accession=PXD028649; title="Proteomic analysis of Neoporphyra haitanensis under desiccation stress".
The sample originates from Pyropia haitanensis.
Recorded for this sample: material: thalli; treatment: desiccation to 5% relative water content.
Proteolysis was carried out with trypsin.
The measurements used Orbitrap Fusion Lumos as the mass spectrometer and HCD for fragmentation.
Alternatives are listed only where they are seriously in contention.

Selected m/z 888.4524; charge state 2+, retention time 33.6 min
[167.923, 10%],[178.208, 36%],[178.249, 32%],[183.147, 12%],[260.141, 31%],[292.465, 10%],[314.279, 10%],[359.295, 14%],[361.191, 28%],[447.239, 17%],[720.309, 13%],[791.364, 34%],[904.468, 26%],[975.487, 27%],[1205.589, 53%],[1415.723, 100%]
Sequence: MKTPITEAIASADSQGR
Certainty: fairly confident, 90%
Also possible: n/a
Modified residues: none | Molecular formula: C73H126N22O27S | Theoretical neutral mass: 1774.8883 Da | Precursor error: +1.1 ppm | Share of listed intensity explained: 64% | Bonds covered: 6 of 16 | Source protein: C-phycocyanin alpha chain (cpcA, Q1XDA9) | Residues: 1-17 | Precursor neutral mass: 1774.890 Da
What each peak is:
447.239	y4
791.364	y8
975.487	y10
1205.589	y12
1415.723	y14
260.141	b2
361.191	b3